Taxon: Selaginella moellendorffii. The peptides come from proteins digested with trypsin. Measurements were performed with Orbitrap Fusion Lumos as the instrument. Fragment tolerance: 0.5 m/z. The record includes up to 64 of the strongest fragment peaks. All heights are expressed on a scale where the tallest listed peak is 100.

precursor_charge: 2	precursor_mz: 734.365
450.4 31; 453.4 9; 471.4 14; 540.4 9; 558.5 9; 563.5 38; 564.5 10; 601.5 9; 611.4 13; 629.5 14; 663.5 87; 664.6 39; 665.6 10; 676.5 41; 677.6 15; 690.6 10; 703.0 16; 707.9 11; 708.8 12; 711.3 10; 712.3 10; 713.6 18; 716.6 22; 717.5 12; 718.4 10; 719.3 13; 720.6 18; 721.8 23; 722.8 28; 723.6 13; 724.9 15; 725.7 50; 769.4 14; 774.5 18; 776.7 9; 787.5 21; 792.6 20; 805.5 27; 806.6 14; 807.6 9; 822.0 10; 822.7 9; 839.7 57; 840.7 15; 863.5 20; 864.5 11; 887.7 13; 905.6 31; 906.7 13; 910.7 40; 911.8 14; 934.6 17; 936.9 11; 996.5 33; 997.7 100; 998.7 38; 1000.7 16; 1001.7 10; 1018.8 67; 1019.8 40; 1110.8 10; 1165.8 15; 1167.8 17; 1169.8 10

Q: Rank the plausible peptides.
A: DGGAGLSAYILM(ox)QR, 99%

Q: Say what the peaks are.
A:
m/z 450.4: y3
m/z 563.5: y4
m/z 676.5: y5
m/z 839.7: y6
m/z 910.7: y7
m/z 997.7: y8
m/z 1110.8: y9
m/z 1167.8: y10
m/z 471.4: b6
m/z 558.5: b7
m/z 629.5: b8
m/z 792.6: b9
m/z 905.6: b10
m/z 1018.8: b11
m/z 1165.8: b12
m/z 453.4: b6-H2O
m/z 540.4: b7-H2O
m/z 774.5: b9-H2O
m/z 1000.7: b11-H2O
m/z 725.7: parent-H2O^2+
m/z 564.5: y4 13C
m/z 677.6: y5 13C
m/z 840.7: y6 13C
m/z 906.7: b10 13C
m/z 911.8: y7 13C
m/z 998.7: y8 13C
m/z 1001.7: b11-H2O 13C
m/z 1019.8: b11 13C

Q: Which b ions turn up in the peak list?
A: b6, b7, b8, b9, b10, b11 and b12.

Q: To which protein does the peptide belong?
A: Glutathione synthetase (SELMODRAFT_121129, D8SN58), residues 402 to 415; number of other genes with the same peptide: 2.